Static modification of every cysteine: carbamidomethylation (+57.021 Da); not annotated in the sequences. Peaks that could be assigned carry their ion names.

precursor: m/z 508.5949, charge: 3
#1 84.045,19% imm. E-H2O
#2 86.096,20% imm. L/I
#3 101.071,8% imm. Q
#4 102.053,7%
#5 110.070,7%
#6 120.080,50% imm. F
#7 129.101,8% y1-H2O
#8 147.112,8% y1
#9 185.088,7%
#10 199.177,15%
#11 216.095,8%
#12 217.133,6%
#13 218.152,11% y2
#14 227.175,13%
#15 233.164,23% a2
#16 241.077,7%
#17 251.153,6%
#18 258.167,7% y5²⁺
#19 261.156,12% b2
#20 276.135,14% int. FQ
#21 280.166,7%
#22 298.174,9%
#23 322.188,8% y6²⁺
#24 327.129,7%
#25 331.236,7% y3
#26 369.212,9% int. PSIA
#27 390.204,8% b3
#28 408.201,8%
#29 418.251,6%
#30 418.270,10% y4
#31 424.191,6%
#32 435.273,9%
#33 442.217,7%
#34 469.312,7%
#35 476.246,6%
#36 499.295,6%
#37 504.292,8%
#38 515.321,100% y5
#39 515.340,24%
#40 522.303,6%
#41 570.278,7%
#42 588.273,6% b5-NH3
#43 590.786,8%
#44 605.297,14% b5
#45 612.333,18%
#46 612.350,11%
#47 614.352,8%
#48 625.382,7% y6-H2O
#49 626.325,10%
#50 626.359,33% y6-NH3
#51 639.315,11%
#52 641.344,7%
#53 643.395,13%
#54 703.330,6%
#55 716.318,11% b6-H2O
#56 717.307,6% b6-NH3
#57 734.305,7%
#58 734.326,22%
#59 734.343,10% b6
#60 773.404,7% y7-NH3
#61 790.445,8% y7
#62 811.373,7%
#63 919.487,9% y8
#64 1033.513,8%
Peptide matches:
* FLESQEFQPSIAK (prob. 99%)
Elemental formula: C70H106N16O22
Theoretical neutral mass: 1522.7668 Da
Explained intensity: 57%
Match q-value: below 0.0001
Source protein: Serine/threonine-protein phosphatase 2A 56 kDa regulatory subunit epsilon isoform (PPP2R5E, Q16537)
Taxon: Homo sapiens
Precursor neutral mass: 1522.763 Da

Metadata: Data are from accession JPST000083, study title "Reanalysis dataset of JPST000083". This one is from Homo sapiens. Deep proteome profiling of a human induced pluripotent stem cell line by single-shot LC-MS/MS on a two-meter monolithic silica C18 capillary column without prefractionation. there are no experimental groups. The sample: strain: 414C2 induced pluripotent stem cell line; material: cells. Proteins were proteolysed with trypsin. Mass spectrometer used: TripleTOF 5600.